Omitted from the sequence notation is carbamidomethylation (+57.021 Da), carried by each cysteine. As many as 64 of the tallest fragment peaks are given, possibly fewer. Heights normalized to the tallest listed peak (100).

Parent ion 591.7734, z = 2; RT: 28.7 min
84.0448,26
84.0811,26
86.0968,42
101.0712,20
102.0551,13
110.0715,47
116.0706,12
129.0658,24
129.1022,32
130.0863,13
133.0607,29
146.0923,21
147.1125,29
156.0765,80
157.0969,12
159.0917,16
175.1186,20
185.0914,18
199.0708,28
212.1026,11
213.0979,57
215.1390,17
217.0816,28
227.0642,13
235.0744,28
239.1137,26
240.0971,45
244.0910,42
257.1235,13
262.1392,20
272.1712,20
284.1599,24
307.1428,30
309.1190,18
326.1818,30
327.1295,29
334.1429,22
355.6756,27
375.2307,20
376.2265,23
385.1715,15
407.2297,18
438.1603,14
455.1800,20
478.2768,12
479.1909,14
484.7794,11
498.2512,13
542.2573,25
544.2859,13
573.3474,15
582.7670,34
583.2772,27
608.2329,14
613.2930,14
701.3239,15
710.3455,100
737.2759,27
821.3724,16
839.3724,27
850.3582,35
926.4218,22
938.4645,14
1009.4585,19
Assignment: QQSEPASELGH
Estimated confidence: 0.99
Lower-ranked matches: none close
Chemical formula: C48H75N15O20
Calculated mass: 1181.5313 Da
Precursor error: +0.8 ppm
Bonds covered: 7 of 10
Protein's organism: Mus musculus
Termini: one end was not made by the enzyme
Peak identities:
| m/z | ion |
|---|---|
| 84.0448 | imm. E-H2O |
| 86.0968 | imm. L/I |
| 101.0712 | a1 |
| 102.0551 | imm. E |
| 110.0715 | imm. H |
| 156.0765 | y1 |
| 199.0708 | int SE-H2O |
| 213.0979 | y2 |
| 217.0816 | int SE |
| 239.1137 | b2-H2O |
| 240.0971 | b2-NH3 |
| 257.1235 | b2 |
| 326.1818 | y3 |
| 327.1295 | b3-NH3 |
| 355.6756 | y7^2 |
| 385.1715 | int SEPA |
| 498.2512 | int PASEL |
| 542.2573 | y5 |
| 582.7670 | p-H2O^2 |
| 613.2930 | y6 |
| 710.3455 | y7 |
| 821.3724 | y8-H2O |
| 926.4218 | y9 |
| 1009.4585 | b10-H2O |

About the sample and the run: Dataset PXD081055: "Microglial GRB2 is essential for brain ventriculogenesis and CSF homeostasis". The sample analysed here came from Mus musculus. Sample conditions: material: whole brain; genotype: wild type (Grb2 fl/fl control). Enzyme: trypsin. Acquired on Q Exactive Plus with HCD.